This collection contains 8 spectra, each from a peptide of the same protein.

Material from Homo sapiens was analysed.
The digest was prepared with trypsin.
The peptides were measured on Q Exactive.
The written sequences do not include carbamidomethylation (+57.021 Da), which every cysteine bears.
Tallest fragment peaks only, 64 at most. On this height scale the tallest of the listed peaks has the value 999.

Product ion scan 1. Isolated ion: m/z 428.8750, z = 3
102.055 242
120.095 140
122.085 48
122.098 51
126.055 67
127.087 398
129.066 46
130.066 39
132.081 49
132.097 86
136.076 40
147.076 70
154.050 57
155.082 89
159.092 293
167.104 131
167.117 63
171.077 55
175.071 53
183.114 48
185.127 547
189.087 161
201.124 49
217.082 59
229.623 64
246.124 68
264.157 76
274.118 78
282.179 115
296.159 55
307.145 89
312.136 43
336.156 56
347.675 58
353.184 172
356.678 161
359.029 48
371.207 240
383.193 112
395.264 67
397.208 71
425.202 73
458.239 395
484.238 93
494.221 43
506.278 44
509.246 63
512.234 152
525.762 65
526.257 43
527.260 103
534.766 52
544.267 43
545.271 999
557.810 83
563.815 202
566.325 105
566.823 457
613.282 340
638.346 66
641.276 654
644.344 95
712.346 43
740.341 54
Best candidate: SER[+10.0083]EEVSSWR[+10.0083]
Confidence in the match: near certain, 99%
Could also be: none found
Annotation:
  102.055 immonium E
  147.076 internal SS-CO
  159.092 immonium W
  167.117 y1-H2O
  175.071 internal SS
  185.127 y1
  189.087 a2
  217.082 b2
  229.623 y3++
  246.124 internal SW-CO
  274.118 internal SW
  296.159 internal ER[+10.0083]
  312.136 b5-H2O++
  371.207 y2
  383.193 b3
  425.202 internal ER[+10.0083]E
  458.239 y3
  484.238 a4
  494.221 b4-H2O
  512.234 b4
  525.762 y8-H2O++
  526.257 y8-NH3++
  527.260 y4-H2O
  534.766 y8++
  545.271 y4
  613.282 a5
  641.276 b5
  644.344 y5
  712.346 a6
  740.341 b6

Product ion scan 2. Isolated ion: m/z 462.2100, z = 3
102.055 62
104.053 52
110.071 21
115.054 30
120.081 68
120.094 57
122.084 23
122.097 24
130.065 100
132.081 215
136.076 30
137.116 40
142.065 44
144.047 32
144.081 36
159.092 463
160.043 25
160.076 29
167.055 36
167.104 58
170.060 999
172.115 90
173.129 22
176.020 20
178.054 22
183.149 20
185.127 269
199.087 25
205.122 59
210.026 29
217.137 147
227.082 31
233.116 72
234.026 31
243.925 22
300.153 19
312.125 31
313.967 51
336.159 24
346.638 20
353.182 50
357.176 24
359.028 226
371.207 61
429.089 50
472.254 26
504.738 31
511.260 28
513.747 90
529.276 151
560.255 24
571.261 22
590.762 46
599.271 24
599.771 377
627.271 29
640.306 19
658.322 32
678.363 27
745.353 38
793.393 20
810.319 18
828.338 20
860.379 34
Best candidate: WGDR[+10.0083]DSEGTWR[+10.0083]
Confidence in the match: near certain, 99%
Could also be: none found
Annotation:
  102.055 immonium E
  159.092 immonium W
  185.127 y1
  312.125 b5-NH3++
  371.207 y2
  472.254 y3
  504.738 y8-H2O++
  513.747 y8++
  529.276 y4
  571.261 y9++
  590.762 y10-H2O++
  599.771 y10++
  640.306 y5-H2O
  658.322 y5
  745.353 y6
  860.379 y7

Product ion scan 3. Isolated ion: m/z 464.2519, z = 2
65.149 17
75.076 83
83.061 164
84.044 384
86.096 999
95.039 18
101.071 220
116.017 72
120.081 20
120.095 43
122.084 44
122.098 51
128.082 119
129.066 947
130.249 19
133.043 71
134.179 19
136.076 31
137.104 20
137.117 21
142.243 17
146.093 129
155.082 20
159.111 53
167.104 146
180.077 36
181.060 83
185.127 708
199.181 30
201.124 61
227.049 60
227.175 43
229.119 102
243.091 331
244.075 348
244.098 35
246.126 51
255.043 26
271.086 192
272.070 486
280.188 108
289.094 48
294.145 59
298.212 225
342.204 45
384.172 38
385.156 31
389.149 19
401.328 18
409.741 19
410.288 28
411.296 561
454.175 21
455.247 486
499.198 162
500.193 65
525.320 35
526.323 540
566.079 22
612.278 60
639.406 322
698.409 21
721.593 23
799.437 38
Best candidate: QCLDLLR[+10.0083]
Confidence in the match: near certain, 99%
Could also be: none found
Annotation:
  84.044 immonium Q-NH3
  86.096 immonium L/I
  101.071 a1
  133.043 immonium C(cam)
  185.127 y1
  199.181 internal LL-CO
  201.124 internal LD-CO
  227.175 internal LL
  229.119 internal LD
  271.086 b2-H2O
  272.070 b2-NH3
  289.094 b2
  298.212 y2
  342.204 internal LDL
  384.172 b3-H2O
  385.156 b3-NH3
  389.149 internal CLD
  411.296 y3
  455.247 p-H2O++
  499.198 b4-H2O
  526.323 y4
  612.278 b5-H2O
  639.406 y5
  799.437 y6

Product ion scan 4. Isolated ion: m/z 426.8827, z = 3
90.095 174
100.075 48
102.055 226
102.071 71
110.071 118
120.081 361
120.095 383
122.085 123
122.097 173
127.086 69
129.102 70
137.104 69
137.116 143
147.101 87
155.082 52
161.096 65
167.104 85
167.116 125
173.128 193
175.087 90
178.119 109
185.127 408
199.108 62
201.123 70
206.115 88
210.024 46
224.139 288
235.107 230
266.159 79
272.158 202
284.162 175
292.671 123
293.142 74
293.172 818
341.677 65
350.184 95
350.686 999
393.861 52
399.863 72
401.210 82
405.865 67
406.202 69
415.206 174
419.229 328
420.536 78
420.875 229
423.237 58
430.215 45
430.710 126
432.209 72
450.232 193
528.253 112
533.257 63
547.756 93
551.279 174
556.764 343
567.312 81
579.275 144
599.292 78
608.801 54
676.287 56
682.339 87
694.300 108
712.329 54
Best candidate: R[+10.0083]GPEEDR[+10.0083]FSR[+10.0083]
Confidence in the match: near certain, 99%
Could also be: none found
Annotation:
  102.055 immonium E
  120.081 immonium F
  127.086 internal GP-CO
  155.082 internal GP
  161.096 b3++
  167.116 y1-H2O
  185.127 y1
  224.139 b2
  235.107 internal FS
  272.158 y2
  284.162 y4-H2O++
  293.172 y4++
  341.677 y5-H2O++
  350.686 y5++
  406.202 y6-H2O++
  415.206 y6++
  419.229 y3
  420.875 p-H2O+++
  430.710 b7++
  450.232 b4
  528.253 y8++
  547.756 b9++
  551.279 a5
  556.764 y9++
  579.275 b5
  676.287 b6-H2O
  694.300 b6

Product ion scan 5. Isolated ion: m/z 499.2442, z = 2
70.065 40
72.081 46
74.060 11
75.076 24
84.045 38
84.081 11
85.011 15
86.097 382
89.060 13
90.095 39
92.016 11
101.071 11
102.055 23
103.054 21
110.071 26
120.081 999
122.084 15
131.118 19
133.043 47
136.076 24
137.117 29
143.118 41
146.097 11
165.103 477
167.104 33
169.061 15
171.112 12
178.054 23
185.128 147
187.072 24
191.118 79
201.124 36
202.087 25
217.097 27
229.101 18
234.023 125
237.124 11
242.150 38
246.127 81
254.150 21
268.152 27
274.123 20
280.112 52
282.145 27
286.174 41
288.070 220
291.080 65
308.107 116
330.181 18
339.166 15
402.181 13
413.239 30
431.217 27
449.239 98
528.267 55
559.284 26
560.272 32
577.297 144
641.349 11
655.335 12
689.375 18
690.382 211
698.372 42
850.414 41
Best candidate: FCLQYTR[+10.0083]
Confidence in the match: near certain, 99%
Could also be: none found
Annotation:
  74.060 immonium T
  84.045 immonium Q-NH3
  86.097 immonium L/I
  101.071 immonium Q
  120.081 immonium F
  133.043 immonium C(cam)
  136.076 immonium Y
  185.128 y1
  242.150 internal LQ
  246.127 internal CL-CO
  274.123 internal CL
  280.112 a2
  286.174 y2
  308.107 b2
  402.181 internal CLQ
  449.239 y3
  559.284 y4-H2O
  560.272 y4-NH3
  577.297 y4
  690.382 y5
  850.414 y6

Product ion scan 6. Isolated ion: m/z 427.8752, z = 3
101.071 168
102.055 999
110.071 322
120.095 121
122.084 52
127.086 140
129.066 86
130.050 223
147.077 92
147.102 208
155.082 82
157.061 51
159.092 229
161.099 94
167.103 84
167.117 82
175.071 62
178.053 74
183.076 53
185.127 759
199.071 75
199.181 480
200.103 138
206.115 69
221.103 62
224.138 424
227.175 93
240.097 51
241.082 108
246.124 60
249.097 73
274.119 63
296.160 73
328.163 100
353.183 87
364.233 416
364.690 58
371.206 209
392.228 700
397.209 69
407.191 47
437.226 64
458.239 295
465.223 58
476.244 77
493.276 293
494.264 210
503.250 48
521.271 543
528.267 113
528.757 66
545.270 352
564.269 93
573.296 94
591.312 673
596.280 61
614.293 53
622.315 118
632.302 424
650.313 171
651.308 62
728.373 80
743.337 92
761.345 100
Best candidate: R[+10.0083]GPAEESSSWR[+10.0083]
Confidence in the match: near certain, 99%
Could also be: none found
Annotation:
  102.055 immonium E
  159.092 immonium W
  161.099 b3++
  167.117 y1-H2O
  185.127 y1
  224.138 b2
  364.233 a4
  371.206 y2
  392.228 b4
  458.239 y3
  493.276 a5
  521.271 b5
  545.270 y4
  614.293 y5-H2O
  622.315 a6
  632.302 y5
  650.313 b6
  743.337 y6-H2O
  761.345 y6

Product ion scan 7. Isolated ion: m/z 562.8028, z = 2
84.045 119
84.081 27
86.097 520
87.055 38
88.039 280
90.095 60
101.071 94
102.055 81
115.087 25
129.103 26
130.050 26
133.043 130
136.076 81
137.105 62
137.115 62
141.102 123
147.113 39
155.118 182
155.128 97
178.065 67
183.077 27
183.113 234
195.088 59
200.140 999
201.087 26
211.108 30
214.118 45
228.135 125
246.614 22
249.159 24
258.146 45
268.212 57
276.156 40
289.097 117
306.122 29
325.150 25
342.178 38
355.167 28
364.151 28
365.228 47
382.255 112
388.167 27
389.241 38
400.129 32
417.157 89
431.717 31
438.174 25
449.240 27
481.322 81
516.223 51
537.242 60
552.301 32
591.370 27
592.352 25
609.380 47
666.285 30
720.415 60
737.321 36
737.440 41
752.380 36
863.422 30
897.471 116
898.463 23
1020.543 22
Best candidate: NICQQVNIK[+8.0142]
Confidence in the match: near certain, 99%
Could also be: none found
Annotation:
  84.045 immonium Q-NH3
  86.097 immonium L/I
  87.055 a1
  101.071 immonium Q
  133.043 immonium C(cam)
  137.115 y1-H2O
  155.128 y1
  200.140 a2
  211.108 b2-NH3
  214.118 internal VN
  228.135 b2
  268.212 y2
  289.097 internal CQ
  342.178 internal QVN
  365.228 y3-NH3
  382.255 y3
  388.167 b3
  417.157 internal CQQ
  449.240 y7++
  481.322 y4
  516.223 b4
  592.352 y5-NH3
  609.380 y5
  720.415 y6-NH3
  737.440 y6
  897.471 y7

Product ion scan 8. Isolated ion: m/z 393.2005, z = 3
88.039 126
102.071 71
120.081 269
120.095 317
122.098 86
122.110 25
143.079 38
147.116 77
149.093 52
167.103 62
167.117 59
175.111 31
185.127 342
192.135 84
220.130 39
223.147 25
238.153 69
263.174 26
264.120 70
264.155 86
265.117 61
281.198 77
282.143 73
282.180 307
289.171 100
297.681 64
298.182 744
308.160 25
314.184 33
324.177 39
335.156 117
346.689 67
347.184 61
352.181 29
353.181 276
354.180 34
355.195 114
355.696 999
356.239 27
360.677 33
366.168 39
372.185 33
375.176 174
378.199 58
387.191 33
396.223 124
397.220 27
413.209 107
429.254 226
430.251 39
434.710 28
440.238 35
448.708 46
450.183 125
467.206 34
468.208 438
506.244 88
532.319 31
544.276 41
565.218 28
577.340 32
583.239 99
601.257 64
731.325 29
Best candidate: R[+10.0083]ADDDR[+10.0083]FPR[+10.0083]
Confidence in the match: near certain, 99%
Could also be: none found
Annotation:
  88.039 immonium D
  120.081 immonium F
  167.117 y1-H2O
  185.127 y1
  238.153 b2
  282.143 internal DR[+10.0083]
  282.180 y2
  298.182 y4++
  314.184 internal R[+10.0083]F
  346.689 y5-H2O++
  347.184 y5-NH3++
  353.181 b3
  355.696 y5++
  366.168 b6-H2O++
  375.176 b6++
  413.209 y6++
  448.708 b7++
  468.208 b4
  506.244 y8++
  565.218 b5-H2O
  583.239 b5

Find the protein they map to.
Eukaryotic translation initiation factor 3 subunit A (EIF3A, Q14152).

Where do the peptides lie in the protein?
NICQQVNIK (76-84), QCLDLLR (159-165), FCLQYTR (184-190), WGDRDSEGTWR (890-900), RGPEEDRFSR (970-979), RADDDRFPR (1151-1159), RGPAEESSSWR (1250-1260), SEREEVSSWR (1302-1311).

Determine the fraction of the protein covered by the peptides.
The coverage comes to 74 of 1382 residues, or 5%.